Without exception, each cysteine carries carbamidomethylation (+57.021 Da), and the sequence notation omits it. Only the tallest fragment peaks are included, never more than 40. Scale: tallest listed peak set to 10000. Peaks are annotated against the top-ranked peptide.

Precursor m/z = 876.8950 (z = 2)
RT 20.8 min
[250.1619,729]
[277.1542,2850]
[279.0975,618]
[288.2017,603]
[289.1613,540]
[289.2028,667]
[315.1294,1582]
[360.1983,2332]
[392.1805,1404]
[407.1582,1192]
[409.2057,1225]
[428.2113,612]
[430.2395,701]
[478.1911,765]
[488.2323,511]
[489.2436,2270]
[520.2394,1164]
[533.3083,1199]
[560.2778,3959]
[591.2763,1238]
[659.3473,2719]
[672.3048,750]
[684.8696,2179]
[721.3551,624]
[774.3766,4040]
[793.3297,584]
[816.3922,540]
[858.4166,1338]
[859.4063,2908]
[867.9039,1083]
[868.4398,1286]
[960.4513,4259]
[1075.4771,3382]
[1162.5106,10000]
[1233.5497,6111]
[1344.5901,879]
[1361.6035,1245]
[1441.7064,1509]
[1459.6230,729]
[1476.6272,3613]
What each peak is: y10 1162.5106, y11 1233.5497, y8 960.4513, y7 774.3766, y5 560.2778, y13 1476.6272, y9 1075.4771, b2 277.1542, y6 659.3473, y3 360.1983, y4 489.2436, internal DQA 315.1294, b3 392.1805, y12 1361.6035, b5 591.2763, internal YDQ 407.1582, b4 520.2394, y12-NH3 1344.5901, internal YDQA 478.1911, y12-H2O++ 672.3048, internal YD 279.0975, b7 793.3297, y2 289.1613
Candidates, best first: {"LYDQASDWDVAEANR": "secure, 99%"}
Chemical formula: C75H109N21O28; Theoretical neutral mass: 1751.7751 Da; Error: +0.2 ppm; Organism: Myxococcus xanthus; Observed mass: 1751.775 Da; Specificity: one end was not made by the enzyme; Order taken from the database: L1-Y2, N14-R15

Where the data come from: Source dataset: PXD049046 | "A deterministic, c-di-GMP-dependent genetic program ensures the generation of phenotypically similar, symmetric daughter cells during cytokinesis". Taxonomy: Myxococcus xanthus. Sample conditions: material: cells; treatment: biotin 100 µM and cephalexin 35 µg/ml; time: 4 h; medium: 1% CTT liquid medium; extract: streptavidin enrichment of biotinylated proteins, on-bead tryptic digest. For digestion, trypsin was used. The instrument in this experiment was Orbitrap Exploris 480; ions were fragmented by HCD.